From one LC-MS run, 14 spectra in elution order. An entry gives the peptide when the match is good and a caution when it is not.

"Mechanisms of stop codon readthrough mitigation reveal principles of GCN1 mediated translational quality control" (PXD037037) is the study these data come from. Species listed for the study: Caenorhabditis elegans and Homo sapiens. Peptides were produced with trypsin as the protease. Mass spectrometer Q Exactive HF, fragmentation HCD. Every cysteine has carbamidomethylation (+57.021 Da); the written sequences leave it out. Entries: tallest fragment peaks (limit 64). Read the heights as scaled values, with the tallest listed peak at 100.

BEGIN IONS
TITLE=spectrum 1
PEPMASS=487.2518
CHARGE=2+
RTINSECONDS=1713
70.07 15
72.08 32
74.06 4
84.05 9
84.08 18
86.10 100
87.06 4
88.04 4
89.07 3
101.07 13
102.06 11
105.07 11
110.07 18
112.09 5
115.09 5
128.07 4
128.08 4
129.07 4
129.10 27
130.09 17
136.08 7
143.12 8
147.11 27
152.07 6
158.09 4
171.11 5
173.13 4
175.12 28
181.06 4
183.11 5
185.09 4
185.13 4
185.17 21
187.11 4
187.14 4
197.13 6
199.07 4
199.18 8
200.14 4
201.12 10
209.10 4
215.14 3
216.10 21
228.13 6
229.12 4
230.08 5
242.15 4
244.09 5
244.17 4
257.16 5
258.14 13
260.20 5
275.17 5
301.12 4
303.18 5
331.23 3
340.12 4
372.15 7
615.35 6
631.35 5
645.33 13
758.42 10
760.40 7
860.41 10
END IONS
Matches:
- LN[Deamidated]NANDAIK [60%]
- LNN[Deamidated]ANDAIK [25%]
- something unlisted [15%]
Peak assignments (best match):
* 147.11 = y1 +K
* 260.20 = y2 +I
* 331.23 = y3 +A
* 631.35 = y6 +AND
* 860.41 = y8 +N[Deamidated]N
* 229.12 = b2 +LN[Deamidated]
* 129.10 = y1-H2O
* 130.09 = y1-NH3
* 201.12 = a2
* 301.12 = int N[Deamidated]NA
* 372.15 = int ANDA
* 84.08 = K-NH3 immonium
* 86.10 = L/I immonium
* 87.06 = N immonium
* 88.04 = D immonium

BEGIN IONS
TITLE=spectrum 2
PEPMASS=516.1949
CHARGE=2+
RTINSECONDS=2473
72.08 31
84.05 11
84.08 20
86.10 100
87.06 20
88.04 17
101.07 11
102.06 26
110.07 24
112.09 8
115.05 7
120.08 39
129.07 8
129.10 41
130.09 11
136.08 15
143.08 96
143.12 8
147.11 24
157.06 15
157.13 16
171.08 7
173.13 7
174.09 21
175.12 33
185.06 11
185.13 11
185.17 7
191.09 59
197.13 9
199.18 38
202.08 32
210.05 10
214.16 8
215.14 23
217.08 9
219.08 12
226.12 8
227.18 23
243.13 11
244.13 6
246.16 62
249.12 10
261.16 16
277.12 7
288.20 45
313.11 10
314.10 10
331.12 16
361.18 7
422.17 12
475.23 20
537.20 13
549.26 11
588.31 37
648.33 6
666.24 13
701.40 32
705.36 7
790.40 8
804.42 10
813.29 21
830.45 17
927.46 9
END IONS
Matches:
- SMFEDCN[Deamidated]K [85%]
- something unlisted [15%]
Precursor mass error: +1.6 ppm
Intensity explained: 25%
Peak assignments:
* 147.11 = y1 +K
* 422.17 = y3 +CN[Deamidated]
* 537.20 = y4 +D
* 666.24 = y5 +E
* 813.29 = y6 +F
* 219.08 = b2 +SM
* 129.10 = y1-H2O
* 130.09 = y1-NH3
* 244.13 = y2-H2O
* 191.09 = a2
* 84.05 = E-H2O immonium
* 84.08 = K-NH3 immonium
* 88.04 = D immonium
* 102.06 = E immonium
* 120.08 = F immonium

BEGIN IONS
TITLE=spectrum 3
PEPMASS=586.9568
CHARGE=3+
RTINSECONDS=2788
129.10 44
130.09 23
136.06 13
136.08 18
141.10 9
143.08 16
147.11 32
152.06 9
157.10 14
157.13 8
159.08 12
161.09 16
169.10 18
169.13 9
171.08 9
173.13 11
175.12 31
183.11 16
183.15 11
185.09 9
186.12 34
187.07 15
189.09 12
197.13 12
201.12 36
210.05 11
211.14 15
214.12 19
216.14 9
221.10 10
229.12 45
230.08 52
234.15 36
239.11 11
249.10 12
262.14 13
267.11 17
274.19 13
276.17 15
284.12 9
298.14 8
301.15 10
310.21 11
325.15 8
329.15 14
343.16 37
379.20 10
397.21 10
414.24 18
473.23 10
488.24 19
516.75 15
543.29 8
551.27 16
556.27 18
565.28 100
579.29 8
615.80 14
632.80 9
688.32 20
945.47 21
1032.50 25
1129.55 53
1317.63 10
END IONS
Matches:
- LN[Deamidated]NVSTPSGSLHTSESK [95%]
Precursor mass error: +3.1 ppm
Intensity explained: 65%
Peak assignments:
* 147.11 = y1 +K
* 234.15 = y2 +S
* 551.27 = y5 +TSE
* 688.32 = y6 +H
* 945.47 = y9 +GSL
* 1032.50 = y10 +S
* 516.75 = y10++
* 1129.55 = y11 +P
* 565.28 = y11++
* 615.80 = y12++ +T
* 1317.63 = y13 +S
* 229.12 = b2 +LN[Deamidated]
* 343.16 = b3 +N
* 129.10 = y1-H2O
* 130.09 = y1-NH3
* 216.14 = y2-H2O
* 556.27 = y11-H2O++
* 325.15 = b3-H2O
* 201.12 = a2
* 157.10 = int PS-CO
* 161.09 = int ST-CO
* 171.08 = int ST-H2O
* 185.09 = int PS
* 186.12 = int NV-CO
* 189.09 = int ST
* 214.12 = int NV
* 221.10 = int HT-H2O
* 230.08 = int N[Deamidated]N
* 239.11 = int HT
* 301.15 = int NVS
* 329.15 = int N[Deamidated]NV
* 579.29 = int PSGSLH

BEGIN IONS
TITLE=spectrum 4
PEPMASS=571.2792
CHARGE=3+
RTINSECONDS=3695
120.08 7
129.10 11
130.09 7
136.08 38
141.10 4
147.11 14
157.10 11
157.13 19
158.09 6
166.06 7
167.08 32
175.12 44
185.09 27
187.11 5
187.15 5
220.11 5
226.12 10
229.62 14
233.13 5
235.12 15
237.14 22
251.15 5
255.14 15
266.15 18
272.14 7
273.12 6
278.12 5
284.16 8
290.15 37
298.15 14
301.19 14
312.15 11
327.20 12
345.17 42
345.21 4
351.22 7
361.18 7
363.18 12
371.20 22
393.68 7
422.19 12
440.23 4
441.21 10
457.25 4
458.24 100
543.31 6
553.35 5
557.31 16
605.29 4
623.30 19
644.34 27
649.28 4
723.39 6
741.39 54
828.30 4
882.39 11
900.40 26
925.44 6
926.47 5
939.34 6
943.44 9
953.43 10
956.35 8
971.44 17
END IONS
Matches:
- HPQPYYGGAPSVPAN[Deamidated]R [99%]
Precursor mass error: +2.5 ppm
Intensity explained: 75%
Peak assignments:
* 175.12 = y1 +R
* 290.15 = y2 +N[Deamidated]
* 361.18 = y3 +A
* 458.24 = y4 +P
* 229.62 = y4++
* 557.31 = y5 +V
* 644.34 = y6 +S
* 741.39 = y7 +P
* 371.20 = y7++
* 926.47 = y10 +GGA
* 235.12 = b2 +HP
* 363.18 = b3 +Q
* 623.30 = b5 +PY
* 312.15 = b5++
* 393.68 = b6++ +Y
* 422.19 = b7++ +G
* 900.40 = b8 +G
* 971.44 = b9 +A
* 158.09 = y1-NH3
* 272.14 = y2-H2O
* 273.12 = y2-NH3
* 440.23 = y4-H2O
* 441.21 = y4-NH3
* 345.17 = b3-H2O
* 882.39 = b8-H2O
* 953.43 = b9-H2O
* 943.44 = a9
* 157.10 = int PS-CO
* 167.08 = int PS-H2O
* 185.09 = int PS
* 187.11 = int SV
* 226.12 = int PQ
* 266.15 = int PSV-H2O
* 278.12 = int YGG
* 284.16 = int PSV
* 136.08 = Y immonium

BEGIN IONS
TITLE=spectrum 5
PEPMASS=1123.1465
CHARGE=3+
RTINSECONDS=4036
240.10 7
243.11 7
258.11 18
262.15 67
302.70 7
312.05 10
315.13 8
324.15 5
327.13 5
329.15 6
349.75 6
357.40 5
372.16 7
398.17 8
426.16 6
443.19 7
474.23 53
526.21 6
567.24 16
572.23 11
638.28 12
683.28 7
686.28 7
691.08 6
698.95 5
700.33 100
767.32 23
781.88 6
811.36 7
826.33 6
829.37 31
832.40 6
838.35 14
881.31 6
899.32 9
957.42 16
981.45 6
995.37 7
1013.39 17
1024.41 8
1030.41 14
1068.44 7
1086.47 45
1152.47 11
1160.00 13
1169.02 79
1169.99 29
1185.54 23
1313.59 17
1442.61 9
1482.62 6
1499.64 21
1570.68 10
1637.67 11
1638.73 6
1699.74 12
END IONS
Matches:
- GGQEAENTENPPENEAEAGEQVEQEPEPDSR as its M+1 isotope [99%]
Intensity explained: 74%
Peak assignments:
* 262.15 = y2 +SR
* 474.23 = y4 +PD
* 700.33 = y6 +PE
* 829.37 = y7 +E
* 957.42 = y8 +Q
* 1086.47 = y9 +E
* 1185.54 = y10 +V
* 1313.59 = y11 +Q
* 1499.64 = y13 +GE
* 1570.68 = y14 +A
* 1699.74 = y15 +E
* 1169.02 = y21++
* 243.11 = b3 +GGQ
* 372.16 = b4 +E
* 443.19 = b5 +A
* 572.23 = b6 +E
* 686.28 = b7 +N
* 1030.41 = b10 +TEN
* 811.36 = y7-H2O
* 1068.44 = y9-H2O
* 1482.62 = y13-NH3
* 1160.00 = y21-H2O++
* 426.16 = b5-NH3
* 899.32 = b9-NH3
* 1013.39 = b10-NH3
* 240.10 = int QE-H2O
* 258.11 = int QE
* 315.13 = int GQE
* 324.15 = int PPE
* 526.21 = int PEPDS
* 638.28 = int PPENEA

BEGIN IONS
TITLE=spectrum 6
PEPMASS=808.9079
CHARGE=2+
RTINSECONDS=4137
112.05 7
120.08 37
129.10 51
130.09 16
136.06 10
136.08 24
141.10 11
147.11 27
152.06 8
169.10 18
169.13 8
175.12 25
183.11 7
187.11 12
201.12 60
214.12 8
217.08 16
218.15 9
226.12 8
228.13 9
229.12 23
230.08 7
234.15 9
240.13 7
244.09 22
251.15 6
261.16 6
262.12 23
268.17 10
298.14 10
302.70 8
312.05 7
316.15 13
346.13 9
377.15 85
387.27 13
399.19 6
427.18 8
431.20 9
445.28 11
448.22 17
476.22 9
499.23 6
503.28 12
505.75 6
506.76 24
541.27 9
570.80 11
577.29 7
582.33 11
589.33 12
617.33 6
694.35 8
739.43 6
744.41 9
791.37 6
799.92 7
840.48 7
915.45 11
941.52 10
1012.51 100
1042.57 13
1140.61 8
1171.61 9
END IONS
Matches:
- FNDVKPPNDSDVIR as its M+1 isotope [99%]
Intensity explained: 38%
Peak assignments:
* 175.12 = y1 +R
* 387.27 = y3 +VI
* 589.33 = y5 +SD
* 915.45 = y8 +PND
* 1012.51 = y9 +P
* 506.76 = y9++
* 1140.61 = y10 +K
* 570.80 = y10++
* 262.12 = b2 +FN
* 377.15 = b3 +D
* 476.22 = b4 +V
* 448.22 = b8-NH3++
* 120.08 = F immonium

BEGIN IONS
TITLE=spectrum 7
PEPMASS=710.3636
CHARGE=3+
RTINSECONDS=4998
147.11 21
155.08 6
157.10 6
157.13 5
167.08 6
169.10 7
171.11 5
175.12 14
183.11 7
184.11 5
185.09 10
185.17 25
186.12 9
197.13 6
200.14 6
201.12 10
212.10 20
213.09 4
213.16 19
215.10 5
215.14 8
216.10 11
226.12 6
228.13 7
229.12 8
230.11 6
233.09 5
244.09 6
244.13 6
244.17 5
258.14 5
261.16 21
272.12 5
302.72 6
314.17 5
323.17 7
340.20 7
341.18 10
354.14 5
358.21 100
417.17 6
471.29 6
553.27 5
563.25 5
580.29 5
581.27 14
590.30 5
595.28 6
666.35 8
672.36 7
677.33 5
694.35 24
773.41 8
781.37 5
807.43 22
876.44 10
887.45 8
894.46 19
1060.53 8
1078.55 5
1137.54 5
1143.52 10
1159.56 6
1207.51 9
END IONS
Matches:
- LNESHLISPSYNTNSIPNK as its M+1 isotope [99%]
Intensity explained: 66%
Peak assignments:
* 147.11 = y1 +K
* 261.16 = y2 +N
* 358.21 = y3 +P
* 471.29 = y4 +I
* 672.36 = y6 +NS
* 773.41 = y7 +T
* 887.45 = y8 +N
* 1137.54 = y10 +SY
* 228.13 = b2 +LN
* 581.27 = b5 +ESH
* 694.35 = b6 +L
* 807.43 = b7 +I
* 894.46 = b8 +S
* 1078.55 = b10 +PS
* 244.13 = y2-NH3
* 340.20 = y3-H2O
* 341.18 = y3-NH3
* 563.25 = b5-H2O
* 677.33 = b6-NH3
* 1060.53 = b10-H2O
* 200.14 = a2
* 553.27 = a5
* 666.35 = a6
* 157.10 = int SP-CO
* 167.08 = int SP-H2O
* 183.11 = int IS-H2O
* 184.11 = int PN-CO
* 185.09 = int SP
* 201.12 = int IS
* 212.10 = int PN
* 216.10 = int NT
* 244.09 = int NE
* 272.12 = int SPS
* 354.14 = int ESH
* 417.17 = int NTNS

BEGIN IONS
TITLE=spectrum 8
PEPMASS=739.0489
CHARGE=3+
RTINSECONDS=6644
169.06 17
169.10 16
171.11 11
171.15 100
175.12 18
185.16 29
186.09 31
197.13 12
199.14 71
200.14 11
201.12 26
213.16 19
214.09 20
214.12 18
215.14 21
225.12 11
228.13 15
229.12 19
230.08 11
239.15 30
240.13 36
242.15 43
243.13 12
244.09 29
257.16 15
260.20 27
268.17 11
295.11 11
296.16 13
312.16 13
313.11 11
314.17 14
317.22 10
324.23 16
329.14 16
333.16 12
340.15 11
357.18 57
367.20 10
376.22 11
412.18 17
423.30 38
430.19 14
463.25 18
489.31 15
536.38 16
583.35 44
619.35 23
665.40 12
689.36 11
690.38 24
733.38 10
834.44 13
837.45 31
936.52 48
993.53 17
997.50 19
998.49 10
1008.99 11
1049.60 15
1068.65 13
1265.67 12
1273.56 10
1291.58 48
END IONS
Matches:
- VVLQDIQKPENDEW[Dioxidation]GTALK [35%]
- something unlisted [65%]
Peak assignments:
* 260.20 = y2 +LK
* 489.31 = y5 +GTA
* 1291.58 = y11
* 1008.99 = y17++
* 199.14 = b2 +VV
* 690.38 = b12++
* 689.36 = y6-H2O
* 1273.56 = y11-H2O
* 171.15 = a2
* 733.38 = parent-NH3+++
* 357.18 = int LQD

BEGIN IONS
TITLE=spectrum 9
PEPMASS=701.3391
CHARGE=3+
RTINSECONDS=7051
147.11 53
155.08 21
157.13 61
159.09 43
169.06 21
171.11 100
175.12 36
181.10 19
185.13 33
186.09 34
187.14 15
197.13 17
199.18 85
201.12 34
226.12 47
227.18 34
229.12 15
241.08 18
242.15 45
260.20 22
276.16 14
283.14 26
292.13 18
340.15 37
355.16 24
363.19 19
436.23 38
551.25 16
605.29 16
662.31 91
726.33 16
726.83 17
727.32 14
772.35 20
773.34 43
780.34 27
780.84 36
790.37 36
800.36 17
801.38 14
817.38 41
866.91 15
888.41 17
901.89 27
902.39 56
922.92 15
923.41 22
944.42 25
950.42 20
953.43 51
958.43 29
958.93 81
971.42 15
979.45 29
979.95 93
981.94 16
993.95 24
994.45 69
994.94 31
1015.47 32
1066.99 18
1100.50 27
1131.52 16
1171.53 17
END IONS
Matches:
- LIMNSEEIAFYQGNQSEK as its M+1 isotope [99%]
Intensity explained: 30%
Peak assignments:
* 147.11 = y1 +K
* 276.16 = y2 +E
* 363.19 = y3 +S
* 605.29 = y5 +NQ
* 662.31 = y6 +G
* 790.37 = y7 +Q
* 953.43 = y8 +Y
* 1100.50 = y9 +F
* 1171.53 = y10 +A
* 994.45 = y17++
* 227.18 = b2 +LI
* 817.38 = b7
* 772.35 = y7-H2O
* 773.34 = y7-NH3
* 800.36 = b7-NH3
* 199.18 = a2

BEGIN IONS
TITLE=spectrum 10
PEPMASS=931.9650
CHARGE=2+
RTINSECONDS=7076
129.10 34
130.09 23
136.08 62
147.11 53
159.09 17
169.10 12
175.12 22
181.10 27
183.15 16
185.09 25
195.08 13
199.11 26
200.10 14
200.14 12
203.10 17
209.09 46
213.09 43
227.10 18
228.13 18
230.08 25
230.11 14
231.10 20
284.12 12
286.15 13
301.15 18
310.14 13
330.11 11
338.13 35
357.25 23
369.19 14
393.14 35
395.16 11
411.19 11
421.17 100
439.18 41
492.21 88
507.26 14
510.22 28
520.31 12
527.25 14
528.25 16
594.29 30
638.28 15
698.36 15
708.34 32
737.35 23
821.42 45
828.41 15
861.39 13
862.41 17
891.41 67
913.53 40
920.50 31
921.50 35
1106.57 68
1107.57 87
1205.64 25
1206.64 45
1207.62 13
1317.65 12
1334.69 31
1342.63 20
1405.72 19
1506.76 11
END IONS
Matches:
- NDYWINTHNAIYPLK as its M+1 isotope [35%]
- something unlisted [65%]
Peak assignments:
* 147.11 = y1 +K
* 357.25 = y3 +PL
* 520.31 = y4 +Y
* 230.08 = b2 +ND
* 393.14 = b3 +Y
* 1342.63 = b11
* 129.10 = y1-H2O
* 130.09 = y1-NH3
* 136.08 = Y immonium
* 159.09 = W immonium

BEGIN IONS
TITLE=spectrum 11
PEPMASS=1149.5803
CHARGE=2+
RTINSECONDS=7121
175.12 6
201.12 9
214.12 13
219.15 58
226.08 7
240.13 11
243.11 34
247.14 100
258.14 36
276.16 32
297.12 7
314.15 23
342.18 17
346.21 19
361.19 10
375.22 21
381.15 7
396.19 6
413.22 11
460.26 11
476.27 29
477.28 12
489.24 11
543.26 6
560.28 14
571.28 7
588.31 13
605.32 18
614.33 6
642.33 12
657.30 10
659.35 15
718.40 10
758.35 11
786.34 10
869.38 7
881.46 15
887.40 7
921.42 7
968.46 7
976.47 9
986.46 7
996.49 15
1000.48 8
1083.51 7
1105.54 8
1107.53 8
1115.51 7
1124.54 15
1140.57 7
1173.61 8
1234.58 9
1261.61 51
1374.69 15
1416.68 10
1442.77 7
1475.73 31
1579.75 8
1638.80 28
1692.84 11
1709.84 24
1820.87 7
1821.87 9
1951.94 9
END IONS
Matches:
- VFVNQAYTIHQDYLETVEK as its M+1 isotope [99%]
Intensity explained: 81%
Peak assignments:
* 276.16 = y2 +EK
* 375.22 = y3 +V
* 476.27 = y4 +T
* 605.32 = y5 +E
* 718.40 = y6 +L
* 881.46 = y7 +Y
* 996.49 = y8 +D
* 1124.54 = y9 +Q
* 1261.61 = y10 +H
* 1374.69 = y11 +I
* 1475.73 = y12 +T
* 1638.80 = y13 +Y
* 1709.84 = y14 +A
* 1951.94 = y16 +NQ
* 976.47 = y16++
* 247.14 = b2 +VF
* 346.21 = b3 +V
* 460.26 = b4 +N
* 588.31 = b5 +Q
* 659.35 = b6 +A
* 1173.61 = b10
* 1416.68 = b12 +QD
* 1579.75 = b13 +Y
* 1692.84 = b14 +L
* 1821.87 = b15 +E
* 258.14 = y2-H2O
* 1107.53 = y9-NH3
* 1820.87 = y15-NH3
* 571.28 = b5-NH3
* 642.33 = b6-NH3
* 219.15 = a2
* 1140.57 = parent-NH3++
* 201.12 = int TV
* 214.12 = int VN
* 243.11 = int NQ
* 314.15 = int NQA
* 342.18 = int VNQ
* 361.19 = int FVN
* 381.15 = int HQD
* 413.22 = int VNQA
* 489.24 = int FVNQ

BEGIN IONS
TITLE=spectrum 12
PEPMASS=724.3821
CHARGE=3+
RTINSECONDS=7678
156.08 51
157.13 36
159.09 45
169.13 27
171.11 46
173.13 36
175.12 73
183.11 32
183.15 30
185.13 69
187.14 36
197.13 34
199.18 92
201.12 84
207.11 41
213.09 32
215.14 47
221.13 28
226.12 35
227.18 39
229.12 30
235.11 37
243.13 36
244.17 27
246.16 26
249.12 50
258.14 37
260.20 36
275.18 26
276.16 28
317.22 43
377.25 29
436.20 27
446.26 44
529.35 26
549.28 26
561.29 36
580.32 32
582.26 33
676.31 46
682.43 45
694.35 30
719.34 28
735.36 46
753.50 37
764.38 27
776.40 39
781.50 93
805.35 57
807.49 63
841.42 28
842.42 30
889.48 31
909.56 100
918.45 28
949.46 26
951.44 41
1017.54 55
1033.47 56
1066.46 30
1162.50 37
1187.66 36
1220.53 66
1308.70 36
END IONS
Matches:
- ILRLEGVQVEDLEDDGIEK as its M+1 isotope [99%]
Intensity explained: 29%
Peak assignments:
* 276.16 = y2 +EK
* 446.26 = y4 +GI
* 561.29 = y5 +D
* 676.31 = y6 +D
* 805.35 = y7 +E
* 918.45 = y8 +L
* 1033.47 = y9 +D
* 1162.50 = y10 +E
* 227.18 = b2 +IL
* 682.43 = b6
* 781.50 = b7 +V
* 909.56 = b8 +Q
* 258.14 = y2-H2O
* 199.18 = a2
* 753.50 = a7

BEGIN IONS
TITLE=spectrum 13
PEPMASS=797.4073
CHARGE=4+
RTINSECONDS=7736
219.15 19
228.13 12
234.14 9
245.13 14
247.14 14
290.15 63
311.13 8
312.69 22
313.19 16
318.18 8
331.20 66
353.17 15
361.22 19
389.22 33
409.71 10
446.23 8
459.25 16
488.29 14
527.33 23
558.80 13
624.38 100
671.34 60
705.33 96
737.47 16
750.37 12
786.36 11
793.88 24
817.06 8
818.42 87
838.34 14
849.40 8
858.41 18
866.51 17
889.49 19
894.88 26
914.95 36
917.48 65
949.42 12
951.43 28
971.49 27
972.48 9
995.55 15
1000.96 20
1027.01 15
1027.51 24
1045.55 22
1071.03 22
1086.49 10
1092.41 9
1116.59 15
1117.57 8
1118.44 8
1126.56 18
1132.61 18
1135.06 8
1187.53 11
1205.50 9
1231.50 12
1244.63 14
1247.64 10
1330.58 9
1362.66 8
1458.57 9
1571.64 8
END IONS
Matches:
- RGVYNDLVQAQLLESHDDHEELPPLAAR as its M+1 isotope [99%]
Intensity explained: 59%
Peak assignments:
* 527.33 = y5
* 624.38 = y6 +P
* 312.69 = y6++
* 737.47 = y7 +L
* 866.51 = y8 +E
* 995.55 = y9 +E
* 1132.61 = y10 +H
* 1247.64 = y11 +D
* 1362.66 = y12 +D
* 750.37 = y13++ +H
* 793.88 = y14++ +S
* 858.41 = y15++ +E
* 914.95 = y16++ +L
* 971.49 = y17++ +L
* 1071.03 = y19++ +AQ
* 1135.06 = y20++ +Q
* 705.33 = b6
* 353.17 = b6++
* 818.42 = b7 +L
* 409.71 = b7++
* 917.48 = b8 +V
* 459.25 = b8++
* 1045.55 = b9 +Q
* 1116.59 = b10 +A
* 558.80 = b10++
* 1244.63 = b11 +Q
* 1027.51 = b18++
* 817.06 = b21+++ +HEE
* 849.40 = y15-H2O++
* 1027.01 = y18-NH3++
* 1126.56 = y20-NH3++
* 889.49 = a8
* 228.13 = int VQ

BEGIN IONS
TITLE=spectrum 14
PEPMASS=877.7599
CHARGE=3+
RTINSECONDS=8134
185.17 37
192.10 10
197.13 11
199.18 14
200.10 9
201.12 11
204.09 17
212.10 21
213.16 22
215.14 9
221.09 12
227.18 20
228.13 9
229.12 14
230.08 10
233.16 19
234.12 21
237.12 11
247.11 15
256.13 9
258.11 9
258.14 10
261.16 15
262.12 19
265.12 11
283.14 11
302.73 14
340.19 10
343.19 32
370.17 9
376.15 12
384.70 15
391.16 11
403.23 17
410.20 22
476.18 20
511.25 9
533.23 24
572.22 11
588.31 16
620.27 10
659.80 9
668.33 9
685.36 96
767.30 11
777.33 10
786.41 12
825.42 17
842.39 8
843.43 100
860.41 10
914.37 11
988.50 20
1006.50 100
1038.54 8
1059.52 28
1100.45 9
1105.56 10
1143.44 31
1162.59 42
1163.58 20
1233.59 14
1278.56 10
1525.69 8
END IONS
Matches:
- LVP[Oxidation]GTNYSMFNDLGVYGTPGQVER as its M+1 isotope [55%]
- LVPGTNYSM[Oxidation]FNDLGVYGTPGQVER as its M+1 isotope [35%]
Peak assignments (best match):
* 403.23 = y3 +VER
* 588.31 = y5 +GQ
* 685.36 = y6 +P
* 343.19 = y6++
* 786.41 = y7 +T
* 843.43 = y8 +G
* 1006.50 = y9 +Y
* 1105.56 = y10 +V
* 1162.59 = y11 +G
* 213.16 = b2 +LV
* 1525.69 = b14
* 668.33 = y6-NH3
* 384.70 = y7-H2O++
* 825.42 = y8-H2O
* 988.50 = y9-H2O
* 185.17 = a2
* 201.12 = int DL-CO
* 221.09 = int YG
* 228.13 = int QV
* 229.12 = int DL
* 230.08 = int ND
* 234.12 = int FN-CO
* 256.13 = int GTP
* 262.12 = int FN
* 511.25 = int PGQVE